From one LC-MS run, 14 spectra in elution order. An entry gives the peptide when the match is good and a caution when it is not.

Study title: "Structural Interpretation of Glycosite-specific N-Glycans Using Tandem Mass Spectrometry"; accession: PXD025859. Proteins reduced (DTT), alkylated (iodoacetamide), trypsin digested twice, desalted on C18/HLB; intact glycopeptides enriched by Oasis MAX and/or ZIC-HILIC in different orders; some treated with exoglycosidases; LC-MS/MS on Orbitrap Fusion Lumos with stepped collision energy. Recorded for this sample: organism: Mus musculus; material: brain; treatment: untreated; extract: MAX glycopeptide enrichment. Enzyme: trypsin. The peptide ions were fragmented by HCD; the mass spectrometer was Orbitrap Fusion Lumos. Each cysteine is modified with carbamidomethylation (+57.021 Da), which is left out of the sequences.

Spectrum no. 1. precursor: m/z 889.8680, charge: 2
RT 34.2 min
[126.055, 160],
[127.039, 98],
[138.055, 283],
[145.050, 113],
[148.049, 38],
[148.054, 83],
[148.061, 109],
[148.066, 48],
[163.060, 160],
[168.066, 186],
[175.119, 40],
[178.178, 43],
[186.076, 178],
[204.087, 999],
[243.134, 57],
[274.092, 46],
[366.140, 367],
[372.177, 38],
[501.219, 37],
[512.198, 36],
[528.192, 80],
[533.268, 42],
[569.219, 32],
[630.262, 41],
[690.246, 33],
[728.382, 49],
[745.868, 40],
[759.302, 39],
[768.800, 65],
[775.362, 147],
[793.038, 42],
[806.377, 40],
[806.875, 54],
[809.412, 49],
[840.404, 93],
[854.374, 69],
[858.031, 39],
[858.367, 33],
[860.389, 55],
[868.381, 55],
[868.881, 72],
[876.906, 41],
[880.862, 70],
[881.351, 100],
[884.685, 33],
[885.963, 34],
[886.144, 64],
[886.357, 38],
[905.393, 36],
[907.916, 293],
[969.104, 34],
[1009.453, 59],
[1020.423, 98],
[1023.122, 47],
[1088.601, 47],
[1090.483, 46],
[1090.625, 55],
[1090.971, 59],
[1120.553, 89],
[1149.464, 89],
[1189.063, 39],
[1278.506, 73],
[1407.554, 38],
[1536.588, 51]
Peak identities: y1 +R 175.119 | y5 533.268 | y8 +ENE 905.393 | y9 +D 1020.423 | y10 +E 1149.464 | y11 +E 1278.506 | y12 +E 1407.554 | y13 +E 1536.588 | y13^2+ 768.800 | b2 +IE 243.134 | b3 +E 372.177 | b4 +E 501.219 | b5 +E 630.262 | b6 +E 759.302 | prec-H2O^2+ 880.862 | prec-NH3^2+ 881.351
Top candidate: IEEEEEDENEDSGVR (almost certain)

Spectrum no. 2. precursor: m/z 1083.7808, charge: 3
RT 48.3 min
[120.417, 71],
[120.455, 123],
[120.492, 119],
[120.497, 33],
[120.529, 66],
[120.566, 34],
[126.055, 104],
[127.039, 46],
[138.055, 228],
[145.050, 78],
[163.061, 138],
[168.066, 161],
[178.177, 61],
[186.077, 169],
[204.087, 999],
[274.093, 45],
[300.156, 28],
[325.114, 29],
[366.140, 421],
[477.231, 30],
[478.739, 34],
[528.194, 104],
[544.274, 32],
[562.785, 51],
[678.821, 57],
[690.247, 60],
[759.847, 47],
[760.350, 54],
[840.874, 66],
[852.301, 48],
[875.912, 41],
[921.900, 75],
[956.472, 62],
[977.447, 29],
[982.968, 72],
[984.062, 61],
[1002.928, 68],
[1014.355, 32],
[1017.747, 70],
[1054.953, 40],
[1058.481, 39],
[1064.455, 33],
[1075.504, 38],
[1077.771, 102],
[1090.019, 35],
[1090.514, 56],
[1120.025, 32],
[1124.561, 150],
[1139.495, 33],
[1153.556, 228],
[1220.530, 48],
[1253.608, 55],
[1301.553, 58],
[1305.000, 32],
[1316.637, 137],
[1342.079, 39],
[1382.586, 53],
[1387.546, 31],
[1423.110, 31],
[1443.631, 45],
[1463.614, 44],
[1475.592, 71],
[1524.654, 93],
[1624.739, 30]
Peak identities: y4 477.231 | y24^2+ 1305.000 | y27^2+ +PLM 1475.592 | y27^3+ 984.062 | y28^3+ +T 1017.747 | b3 +TPT 300.156 | prec-H2O^3+ 1077.771
Top candidate: TPTPLMANDSTETSEAGEEEEDHEGDSENK (about even)

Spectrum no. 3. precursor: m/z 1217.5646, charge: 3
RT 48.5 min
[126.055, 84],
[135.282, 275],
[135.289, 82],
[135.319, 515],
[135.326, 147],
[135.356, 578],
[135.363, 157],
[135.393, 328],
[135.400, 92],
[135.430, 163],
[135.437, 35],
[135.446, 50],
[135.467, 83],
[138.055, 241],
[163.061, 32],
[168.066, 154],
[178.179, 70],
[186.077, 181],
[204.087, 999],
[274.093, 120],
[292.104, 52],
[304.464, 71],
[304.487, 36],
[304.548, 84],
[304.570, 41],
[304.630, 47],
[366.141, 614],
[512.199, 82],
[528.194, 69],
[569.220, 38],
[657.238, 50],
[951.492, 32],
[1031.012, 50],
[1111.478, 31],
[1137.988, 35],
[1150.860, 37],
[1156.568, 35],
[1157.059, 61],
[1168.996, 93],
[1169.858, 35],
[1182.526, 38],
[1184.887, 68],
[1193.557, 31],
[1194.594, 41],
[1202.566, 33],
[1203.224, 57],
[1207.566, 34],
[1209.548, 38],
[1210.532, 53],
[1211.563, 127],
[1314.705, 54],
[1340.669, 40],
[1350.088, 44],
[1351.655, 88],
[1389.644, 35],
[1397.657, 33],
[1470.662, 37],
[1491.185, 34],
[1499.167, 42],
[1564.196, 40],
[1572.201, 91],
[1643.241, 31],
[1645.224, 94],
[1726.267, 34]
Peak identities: y14 1314.705 | y22^2+ 1031.012 | b20^2+ 1111.478 | b21^2+ +D 1168.996 | prec-H2O^3+ 1211.563
Top candidate: GVQCEEEEEEKKDSGVASTEDSSSSHITAAAIAAK (less likely); else GVQCEEEEEEKKDSGVASTEDSSSSHITAAALAAK (less likely)
Leucine and isoleucine cannot be told apart here.

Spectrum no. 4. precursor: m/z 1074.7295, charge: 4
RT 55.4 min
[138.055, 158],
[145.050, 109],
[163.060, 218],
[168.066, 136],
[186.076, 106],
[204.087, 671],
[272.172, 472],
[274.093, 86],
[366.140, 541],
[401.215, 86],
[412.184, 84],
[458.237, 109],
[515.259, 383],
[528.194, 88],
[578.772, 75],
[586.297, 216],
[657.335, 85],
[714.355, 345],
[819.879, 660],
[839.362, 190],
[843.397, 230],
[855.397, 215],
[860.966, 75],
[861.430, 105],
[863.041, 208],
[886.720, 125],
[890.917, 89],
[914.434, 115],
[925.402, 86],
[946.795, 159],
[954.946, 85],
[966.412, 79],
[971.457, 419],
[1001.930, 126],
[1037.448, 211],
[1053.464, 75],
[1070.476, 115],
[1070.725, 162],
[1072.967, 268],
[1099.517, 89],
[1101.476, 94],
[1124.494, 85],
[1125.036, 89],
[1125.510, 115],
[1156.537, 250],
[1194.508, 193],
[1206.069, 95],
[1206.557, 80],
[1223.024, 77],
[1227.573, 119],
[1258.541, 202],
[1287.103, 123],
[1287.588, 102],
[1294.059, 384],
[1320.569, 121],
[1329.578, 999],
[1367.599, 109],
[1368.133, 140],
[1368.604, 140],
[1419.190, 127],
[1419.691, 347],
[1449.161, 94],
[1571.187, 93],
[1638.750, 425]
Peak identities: y7 855.397 | b11 1099.517 | b12 +G 1156.537 | b12^2+ 578.772 | y8-H2O 966.412 | b9-H2O 843.397 | prec-NH3^4+ 1070.476 | prec-NH3^4+ isotope 1070.725
Top candidate: SPTSTNSSVHTGSDVEQDPEKKAPSSHFSASEESMDFLDK (about even)

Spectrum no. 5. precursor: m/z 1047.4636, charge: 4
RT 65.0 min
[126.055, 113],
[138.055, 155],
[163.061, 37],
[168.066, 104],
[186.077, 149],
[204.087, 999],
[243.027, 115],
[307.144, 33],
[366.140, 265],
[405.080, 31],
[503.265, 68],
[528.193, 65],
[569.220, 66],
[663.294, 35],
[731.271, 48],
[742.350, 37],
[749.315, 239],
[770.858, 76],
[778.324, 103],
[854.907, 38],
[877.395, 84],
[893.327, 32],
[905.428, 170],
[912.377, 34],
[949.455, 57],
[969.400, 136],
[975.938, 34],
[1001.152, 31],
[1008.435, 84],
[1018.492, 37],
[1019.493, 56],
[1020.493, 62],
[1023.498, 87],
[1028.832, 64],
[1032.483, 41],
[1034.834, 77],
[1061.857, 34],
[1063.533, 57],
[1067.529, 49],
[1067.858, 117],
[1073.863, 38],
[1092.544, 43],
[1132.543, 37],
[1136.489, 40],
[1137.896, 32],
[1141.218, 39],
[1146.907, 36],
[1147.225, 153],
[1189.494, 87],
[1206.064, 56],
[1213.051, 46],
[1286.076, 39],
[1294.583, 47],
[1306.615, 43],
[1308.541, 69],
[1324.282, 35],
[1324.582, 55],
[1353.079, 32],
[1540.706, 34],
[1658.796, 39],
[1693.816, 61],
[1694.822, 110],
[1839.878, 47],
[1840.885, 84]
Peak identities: y2 +CK 307.144 | y4 +PV 503.265 | y5 +C 663.294 | y6 +D 778.324 | y7 +V 877.395 | y8 +M 1008.435 | y10 +GA 1136.489 | y12 +GD 1308.541 | y25^2+ 1189.494 | b13^2+ 742.350 | b14 +G 1540.706 | b14^2+ 770.858 | b16^2+ +PA 854.907 | b17^2+ +T 905.428
Top candidate: LLPCLHSACSACLGPATPAAANNSGDGGSAGDGAMVDCPVCK (highly likely)

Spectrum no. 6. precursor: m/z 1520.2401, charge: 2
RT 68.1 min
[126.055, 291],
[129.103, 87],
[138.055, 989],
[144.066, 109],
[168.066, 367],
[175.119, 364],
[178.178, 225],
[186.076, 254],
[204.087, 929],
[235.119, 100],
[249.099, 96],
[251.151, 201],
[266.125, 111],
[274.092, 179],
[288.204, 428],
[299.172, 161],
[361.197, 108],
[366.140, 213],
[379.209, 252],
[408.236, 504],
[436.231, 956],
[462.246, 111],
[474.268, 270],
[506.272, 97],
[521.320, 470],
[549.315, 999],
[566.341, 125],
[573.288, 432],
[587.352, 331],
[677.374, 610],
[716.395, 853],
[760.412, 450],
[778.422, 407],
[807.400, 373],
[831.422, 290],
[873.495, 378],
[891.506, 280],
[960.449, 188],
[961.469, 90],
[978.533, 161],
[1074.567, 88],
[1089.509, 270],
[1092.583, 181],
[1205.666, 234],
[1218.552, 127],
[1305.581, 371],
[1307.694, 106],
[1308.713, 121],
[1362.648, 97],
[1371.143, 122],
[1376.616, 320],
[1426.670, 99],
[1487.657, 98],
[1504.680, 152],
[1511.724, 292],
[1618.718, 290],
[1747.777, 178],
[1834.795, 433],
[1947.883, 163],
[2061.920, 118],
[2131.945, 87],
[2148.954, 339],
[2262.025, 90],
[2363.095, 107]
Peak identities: y1 +R 175.119 | y2 +L 288.204 | y4 +GE 474.268 | y5 +L 587.352 | y6 +E 716.395 | y7 +D 831.422 | y9 +EE 1089.509 | y10 +E 1218.552 | y11 +S 1305.581 | y12 +A 1376.616 | y13 +Q 1504.680 | y14 +N 1618.718 | y15 +E 1747.777 | y16 +S 1834.795 | y17 +L 1947.883 | y18 +N 2061.920 | y19 +S 2148.954 | y20 +I 2262.025 | y21 +T 2363.095 | y24^2+ +HLQ 1371.143 | b3 +AVQ 299.172 | b4 +H 436.231 | b5 +L 549.315 | b6 +Q 677.374 | b7 +T 778.422 | b8 +I 891.506 | b9 +S 978.533 | b10 +N 1092.583 | b11 +L 1205.666 | y13-NH3 1487.657 | y19-NH3 2131.945 | y24-NH3^2+ 1362.648 | y25-NH3^2+ 1426.670 | b7-H2O 760.412 | b8-H2O 873.495 | b10-H2O 1074.567 | a4 408.236 | a5 521.320 | prec-NH3^2+ 1511.724 | HL internal 251.151 | QH internal 266.125 | QHL internal 379.209
Top candidate: AVQHLQTISNLSENQASEEEDELGELR (almost certain)

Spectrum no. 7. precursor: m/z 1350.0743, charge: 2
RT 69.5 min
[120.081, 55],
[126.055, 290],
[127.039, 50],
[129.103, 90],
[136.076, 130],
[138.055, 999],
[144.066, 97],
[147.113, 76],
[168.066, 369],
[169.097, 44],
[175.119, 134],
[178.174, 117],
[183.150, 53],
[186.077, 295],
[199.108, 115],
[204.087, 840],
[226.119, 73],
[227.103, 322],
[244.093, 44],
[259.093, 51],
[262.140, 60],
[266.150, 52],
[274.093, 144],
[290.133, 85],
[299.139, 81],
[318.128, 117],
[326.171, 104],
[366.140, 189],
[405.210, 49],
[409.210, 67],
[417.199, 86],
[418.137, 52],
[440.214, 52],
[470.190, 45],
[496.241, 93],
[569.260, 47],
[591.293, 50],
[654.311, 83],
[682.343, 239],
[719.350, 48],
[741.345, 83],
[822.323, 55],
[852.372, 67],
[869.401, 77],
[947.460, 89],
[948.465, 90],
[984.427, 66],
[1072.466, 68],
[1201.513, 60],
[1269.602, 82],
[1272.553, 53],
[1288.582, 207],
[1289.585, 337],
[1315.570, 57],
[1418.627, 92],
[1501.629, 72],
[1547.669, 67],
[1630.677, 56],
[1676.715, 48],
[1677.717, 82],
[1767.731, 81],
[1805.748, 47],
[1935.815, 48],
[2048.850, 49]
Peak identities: y1 +R 175.119 | y3 +TE 405.210 | y4 +W 591.293 | y5 +Q 719.350 | y7 +EV 947.460 | y10 +PED 1288.582 | a2 299.139 | immonium Y 136.076 | y7 isotope 948.465
Top candidate: YYPEVNEEEEEPEDEVQWTER (highly likely)

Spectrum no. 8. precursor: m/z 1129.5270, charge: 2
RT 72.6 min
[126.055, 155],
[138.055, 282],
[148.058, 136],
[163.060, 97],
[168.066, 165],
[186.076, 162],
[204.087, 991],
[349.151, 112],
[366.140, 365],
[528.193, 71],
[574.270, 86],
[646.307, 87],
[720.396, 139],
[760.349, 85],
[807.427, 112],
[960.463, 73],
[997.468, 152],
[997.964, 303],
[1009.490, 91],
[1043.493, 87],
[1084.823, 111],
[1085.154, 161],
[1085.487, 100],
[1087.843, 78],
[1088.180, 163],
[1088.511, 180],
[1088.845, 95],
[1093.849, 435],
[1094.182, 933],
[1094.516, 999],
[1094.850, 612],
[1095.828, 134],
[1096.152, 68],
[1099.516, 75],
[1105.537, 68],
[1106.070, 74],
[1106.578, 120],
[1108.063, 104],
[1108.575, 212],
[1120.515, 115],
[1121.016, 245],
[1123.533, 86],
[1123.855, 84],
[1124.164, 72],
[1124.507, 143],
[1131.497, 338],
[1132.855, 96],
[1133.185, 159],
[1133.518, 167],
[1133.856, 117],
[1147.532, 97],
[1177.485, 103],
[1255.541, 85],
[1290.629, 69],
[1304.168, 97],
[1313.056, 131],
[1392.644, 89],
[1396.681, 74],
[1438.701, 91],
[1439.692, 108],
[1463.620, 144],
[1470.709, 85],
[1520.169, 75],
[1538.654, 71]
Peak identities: y6 720.396 | y7 +S 807.427 | y13 1396.681 | b15 1538.654 | prec-H2O^2+ 1120.515 | prec-NH3^2+ 1121.016
Top candidate: GENQGQTFTCGSALSPITDFK (about even)
Likely also present: AELAPETTETPVETPETVQATDLSLNPEEGSK, 3+, precursor 1128.55. Ions: y6 646.307 | y7 760.349 | y9 960.463 | b10 1043.493

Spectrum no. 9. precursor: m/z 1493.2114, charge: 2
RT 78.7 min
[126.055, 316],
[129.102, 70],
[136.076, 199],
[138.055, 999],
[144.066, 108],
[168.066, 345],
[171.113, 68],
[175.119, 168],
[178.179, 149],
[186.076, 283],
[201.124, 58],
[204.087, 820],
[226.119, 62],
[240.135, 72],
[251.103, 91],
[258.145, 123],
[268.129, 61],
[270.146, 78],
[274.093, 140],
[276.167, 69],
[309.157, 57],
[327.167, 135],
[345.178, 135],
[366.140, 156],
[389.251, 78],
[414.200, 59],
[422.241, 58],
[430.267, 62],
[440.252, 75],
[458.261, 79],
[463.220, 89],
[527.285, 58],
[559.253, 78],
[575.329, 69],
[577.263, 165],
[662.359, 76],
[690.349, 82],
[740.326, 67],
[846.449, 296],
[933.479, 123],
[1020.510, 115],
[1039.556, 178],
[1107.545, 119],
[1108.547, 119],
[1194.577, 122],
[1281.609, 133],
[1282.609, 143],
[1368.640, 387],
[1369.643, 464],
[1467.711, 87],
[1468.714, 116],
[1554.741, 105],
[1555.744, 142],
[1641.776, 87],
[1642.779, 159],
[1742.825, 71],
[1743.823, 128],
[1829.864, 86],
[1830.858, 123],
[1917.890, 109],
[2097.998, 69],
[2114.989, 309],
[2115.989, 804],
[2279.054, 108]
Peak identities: y1 +R 175.119 | y2 +T 276.167 | y3 +L 389.251 | y4 +W 575.329 | y5 +S 662.359 | y7 +PS 846.449 | y8 +S 933.479 | y9 +S 1020.510 | y10 +S 1107.545 | y11 +S 1194.577 | y12 +S 1281.609 | y13 +S 1368.640 | y14 +V 1467.711 | y15 +S 1554.741 | y16 +S 1641.776 | y17 +T 1742.825 | y18 +S 1829.864 | y21 +PTS 2114.989 | b4 345.178 | b5 +L 458.261 | b3-H2O 270.146 | b4-H2O 327.167 | b5-H2O 440.252 | b6-H2O 527.285 | b7-H2O 690.349 | a5 430.267 | SLG-H2O internal 240.135 | SLG internal 258.145 | immonium Y 136.076 | y10 isotope 1108.547 | y12 isotope 1282.609 | y13 isotope 1369.643 | y14 isotope 1468.714 | y15 isotope 1555.744 | y16 isotope 1642.779 | y17 isotope 1743.823 | y18 isotope 1830.858
Top candidate: SSLGLSYYPTSSTSSVSSSSSSPSSWLTR (almost certain)

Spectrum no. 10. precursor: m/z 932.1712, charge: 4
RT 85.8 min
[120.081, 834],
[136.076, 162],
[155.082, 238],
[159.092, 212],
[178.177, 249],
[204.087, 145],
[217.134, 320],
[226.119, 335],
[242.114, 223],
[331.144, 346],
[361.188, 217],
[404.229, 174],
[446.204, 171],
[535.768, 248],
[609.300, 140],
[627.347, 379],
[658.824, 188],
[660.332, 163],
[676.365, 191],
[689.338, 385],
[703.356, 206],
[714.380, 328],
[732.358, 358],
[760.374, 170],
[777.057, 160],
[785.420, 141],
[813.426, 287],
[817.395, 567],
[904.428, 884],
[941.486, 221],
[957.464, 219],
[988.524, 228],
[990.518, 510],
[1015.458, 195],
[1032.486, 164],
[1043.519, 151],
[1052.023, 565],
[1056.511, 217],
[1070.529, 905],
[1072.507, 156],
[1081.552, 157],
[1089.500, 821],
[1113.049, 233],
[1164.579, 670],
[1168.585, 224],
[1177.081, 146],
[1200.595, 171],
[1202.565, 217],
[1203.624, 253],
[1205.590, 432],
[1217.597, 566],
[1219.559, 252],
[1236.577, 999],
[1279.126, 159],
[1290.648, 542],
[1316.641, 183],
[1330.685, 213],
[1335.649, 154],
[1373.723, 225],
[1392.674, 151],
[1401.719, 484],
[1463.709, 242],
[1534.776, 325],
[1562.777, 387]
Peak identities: y6 714.380 | y7 +A 785.420 | y9 +GD 957.464 | y10 +I 1070.529 | y10^2+ 535.768 | y22-H2O^2+ 1236.577 | immonium Y 136.076
Top candidate: AEDEPYAEPYADYGGLQEHVYEEIGDAPELEAR (about even)
Likely also present: AVCMLSNTTAIAEAWAR, 2+, precursor 932.96. Ions: b3 331.144 | y6 703.356 | y9 988.524 | y12 1290.648 | y14 1534.776

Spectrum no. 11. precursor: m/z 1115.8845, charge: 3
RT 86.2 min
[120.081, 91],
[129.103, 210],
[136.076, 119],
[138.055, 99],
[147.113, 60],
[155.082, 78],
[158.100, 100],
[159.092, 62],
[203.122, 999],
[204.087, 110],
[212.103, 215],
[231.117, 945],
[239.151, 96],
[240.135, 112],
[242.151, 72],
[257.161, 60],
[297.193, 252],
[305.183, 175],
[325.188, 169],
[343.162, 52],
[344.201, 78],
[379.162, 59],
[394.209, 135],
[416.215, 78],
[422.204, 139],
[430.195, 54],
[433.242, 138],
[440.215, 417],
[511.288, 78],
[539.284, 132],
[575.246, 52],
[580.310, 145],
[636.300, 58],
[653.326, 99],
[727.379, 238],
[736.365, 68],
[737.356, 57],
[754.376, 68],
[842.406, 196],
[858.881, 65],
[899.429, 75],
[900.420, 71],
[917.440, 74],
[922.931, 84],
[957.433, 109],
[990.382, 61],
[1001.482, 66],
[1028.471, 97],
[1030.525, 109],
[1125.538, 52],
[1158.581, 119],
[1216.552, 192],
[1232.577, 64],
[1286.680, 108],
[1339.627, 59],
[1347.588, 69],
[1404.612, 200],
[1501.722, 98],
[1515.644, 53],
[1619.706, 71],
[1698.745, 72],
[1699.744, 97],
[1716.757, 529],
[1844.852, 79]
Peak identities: y1 +K 147.113 | y3 +GT 305.183 | y4 +Q 433.242 | y5 +F 580.310 | y6 +F 727.379 | y7 +D 842.406 | y8 +D 957.433 | y9 +A 1028.471 | y11 +TS 1216.552 | y12 +M 1347.588 | y13 +G 1404.612 | y15 +SQ 1619.706 | y16 +P 1716.757 | y16^2+ 858.881 | y17 +K 1844.852 | y17^2+ 922.931 | y22^2+ 1232.577 | y24^2+ +DV 1339.627 | y28^2+ 1501.722 | y28^3+ 1001.482 | b2 +MV 231.117 | b3 +I 344.201 | y1-H2O 129.103 | y4-NH3 416.215 | y14-NH3 1515.644 | y16-H2O 1698.745 | y16-NH3 1699.744 | a2 203.122 | PG internal 155.082 | PGG internal 212.103 | LQ internal 242.151 | QK internal 257.161 | IPGG internal 325.188 | GGID internal 343.162 | NTY internal 379.162 | DVNT internal 430.195 | PGGID internal 440.215 | PGGIDV internal 539.284 | immonium F 120.081 | immonium Y 136.076
Top candidate: MVIPGGIDVNTYLQKPSQGMTSADDFFQGTK (almost certain)

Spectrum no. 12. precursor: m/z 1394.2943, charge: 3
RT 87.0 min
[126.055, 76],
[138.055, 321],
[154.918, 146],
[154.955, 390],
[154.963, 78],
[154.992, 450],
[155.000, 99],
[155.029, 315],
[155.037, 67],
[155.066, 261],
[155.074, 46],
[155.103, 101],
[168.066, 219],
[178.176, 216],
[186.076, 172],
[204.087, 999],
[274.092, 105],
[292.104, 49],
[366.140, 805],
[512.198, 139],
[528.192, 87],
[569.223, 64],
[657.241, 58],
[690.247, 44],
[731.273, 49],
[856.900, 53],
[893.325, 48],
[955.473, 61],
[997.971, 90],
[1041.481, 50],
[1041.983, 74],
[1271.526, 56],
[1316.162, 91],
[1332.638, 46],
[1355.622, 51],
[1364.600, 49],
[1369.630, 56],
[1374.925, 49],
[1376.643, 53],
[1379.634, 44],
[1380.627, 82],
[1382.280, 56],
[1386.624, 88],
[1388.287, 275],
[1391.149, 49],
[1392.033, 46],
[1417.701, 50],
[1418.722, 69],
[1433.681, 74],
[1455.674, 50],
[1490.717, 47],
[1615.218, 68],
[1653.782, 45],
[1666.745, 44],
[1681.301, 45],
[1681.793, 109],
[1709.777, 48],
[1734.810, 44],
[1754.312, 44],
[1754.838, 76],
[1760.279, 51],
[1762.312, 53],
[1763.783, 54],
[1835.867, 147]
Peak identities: y8 955.473 | y15^2+ 856.900 | y18^2+ +PAN 997.971 | y19^2+ +S 1041.481 | y26^2+ 1455.674 | y29^2+ +GFD 1615.218 | b12 1271.526 | prec-H2O^3+ 1388.287 | y19^2+ isotope 1041.983
Top candidate: EVSEAFTSTGFDCHTSPVFSPANPESSIEDCLAHLGER (about even)

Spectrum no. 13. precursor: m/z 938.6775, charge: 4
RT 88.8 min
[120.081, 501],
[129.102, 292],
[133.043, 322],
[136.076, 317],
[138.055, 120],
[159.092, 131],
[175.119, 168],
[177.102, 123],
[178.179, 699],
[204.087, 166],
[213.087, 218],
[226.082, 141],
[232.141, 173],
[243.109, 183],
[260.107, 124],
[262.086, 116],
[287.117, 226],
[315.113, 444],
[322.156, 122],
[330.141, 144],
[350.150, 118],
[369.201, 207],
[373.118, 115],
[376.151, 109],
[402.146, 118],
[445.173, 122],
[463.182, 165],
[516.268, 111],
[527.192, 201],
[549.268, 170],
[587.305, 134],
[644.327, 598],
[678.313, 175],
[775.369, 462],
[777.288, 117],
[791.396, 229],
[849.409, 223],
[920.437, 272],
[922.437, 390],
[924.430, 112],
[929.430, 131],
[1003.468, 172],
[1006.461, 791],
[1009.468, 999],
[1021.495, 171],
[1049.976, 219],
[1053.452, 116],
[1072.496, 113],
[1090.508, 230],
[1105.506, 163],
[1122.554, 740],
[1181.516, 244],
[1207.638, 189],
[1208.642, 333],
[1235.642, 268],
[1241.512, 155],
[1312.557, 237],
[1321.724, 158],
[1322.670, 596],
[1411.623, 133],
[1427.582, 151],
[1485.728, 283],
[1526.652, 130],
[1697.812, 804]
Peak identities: y1 +R 175.119 | y2 +G 232.141 | y3 +H 369.201 | y4 +F 516.268 | y5 +A 587.305 | y6 +G 644.327 | y7 +M 775.369 | y8 +F 922.437 | y9 +S 1009.468 | y10 +L 1122.554 | y11 +I 1235.642 | y12 +S 1322.670 | y13 +Y 1485.728 | y15 +PD 1697.812 | y15^2+ 849.409 | y16^2+ +C 929.430 | y18^2+ +PG 1006.461 | y19^2+ +S 1049.976 | b5 549.268 | b6 +E 678.313 | b7 +L 791.396 | b8 +E 920.437 | b9 +T 1021.495 | b10 +C 1181.516 | b11 +M 1312.557 | b12 +V 1411.623 | b9-H2O 1003.468 | a2 177.102 | PD internal 213.087 | NQ internal 243.109 | MGA internal 260.107 | TC internal 262.086 | PGC internal 315.113 | NQS internal 330.141 | CPD internal 373.118 | PDY internal 376.151 | SPGC internal 402.146 | PDYS internal 463.182 | PGCPD internal 527.192 | immonium F 120.081 | immonium C(cam) 133.043 | immonium Y 136.076
Top candidate: GFSKEELETCMVNQSPGCPDYSILSFMGAFHGR (almost certain)

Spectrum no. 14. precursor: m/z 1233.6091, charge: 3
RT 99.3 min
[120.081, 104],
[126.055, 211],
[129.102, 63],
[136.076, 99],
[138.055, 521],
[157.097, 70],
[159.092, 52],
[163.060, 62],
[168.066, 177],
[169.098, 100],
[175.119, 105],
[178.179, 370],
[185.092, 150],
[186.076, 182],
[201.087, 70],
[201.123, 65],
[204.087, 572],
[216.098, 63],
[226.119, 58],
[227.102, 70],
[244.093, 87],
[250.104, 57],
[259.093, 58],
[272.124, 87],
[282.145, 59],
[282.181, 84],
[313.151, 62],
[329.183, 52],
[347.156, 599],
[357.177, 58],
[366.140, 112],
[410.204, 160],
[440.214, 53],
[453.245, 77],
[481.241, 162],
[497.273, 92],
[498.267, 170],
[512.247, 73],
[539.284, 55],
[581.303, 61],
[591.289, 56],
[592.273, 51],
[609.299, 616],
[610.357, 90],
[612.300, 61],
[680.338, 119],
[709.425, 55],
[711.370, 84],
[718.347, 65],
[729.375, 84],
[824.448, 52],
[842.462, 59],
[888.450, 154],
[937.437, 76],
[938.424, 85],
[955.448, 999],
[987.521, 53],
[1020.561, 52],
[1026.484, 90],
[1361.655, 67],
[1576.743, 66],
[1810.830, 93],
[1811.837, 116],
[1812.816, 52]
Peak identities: y3 +SGS 250.104 | y4 +P 347.156 | y10 955.448 | y11 +A 1026.484 | b2 +AE 201.087 | b3 +A 272.124 | b8 729.375 | b9 +L 842.462 | y10-H2O 937.437 | y10-NH3 938.424 | b7-H2O 612.300 | b8-H2O 711.370 | b9-H2O 824.448 | PPS internal 282.145 | PAL internal 282.181 | PSQ internal 313.151 | LSQ internal 329.183 | PPSQ internal 410.204 | PPSQA internal 481.241 | PALSQ internal 497.273 | PSQAQ internal 512.247 | PPSQAQ internal 609.299 | PALSQI internal 610.357
Top candidate: AEAVATSVLTQMADQSTEPALSQIVMAPPSQAQPSGS (about even)